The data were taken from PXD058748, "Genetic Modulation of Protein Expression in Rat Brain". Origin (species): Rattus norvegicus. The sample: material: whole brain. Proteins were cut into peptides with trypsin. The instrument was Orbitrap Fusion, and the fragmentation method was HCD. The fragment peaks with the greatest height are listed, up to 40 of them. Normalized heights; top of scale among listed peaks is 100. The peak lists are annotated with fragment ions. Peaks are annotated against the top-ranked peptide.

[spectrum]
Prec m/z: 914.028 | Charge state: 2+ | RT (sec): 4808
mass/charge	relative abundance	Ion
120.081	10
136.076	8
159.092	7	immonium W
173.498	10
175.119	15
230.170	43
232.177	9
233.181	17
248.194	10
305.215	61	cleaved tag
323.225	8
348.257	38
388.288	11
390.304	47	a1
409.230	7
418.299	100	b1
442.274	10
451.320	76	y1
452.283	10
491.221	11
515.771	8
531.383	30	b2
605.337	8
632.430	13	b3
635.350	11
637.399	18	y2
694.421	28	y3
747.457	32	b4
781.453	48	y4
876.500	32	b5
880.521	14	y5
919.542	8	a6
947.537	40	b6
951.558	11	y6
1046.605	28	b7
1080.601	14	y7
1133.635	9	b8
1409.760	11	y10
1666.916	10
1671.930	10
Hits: {"(+304.21)-ILTDEAVSGWK(+304.21)": "99%"}
Elemental formula: C71[13C]14H137N15[15N]4O24
Monoisotopic mass: 1826.0435 Da
Explained intensity: 71%
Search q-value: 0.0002
Measured neutral mass: 1826.041 Da
Stretches of unproven order: none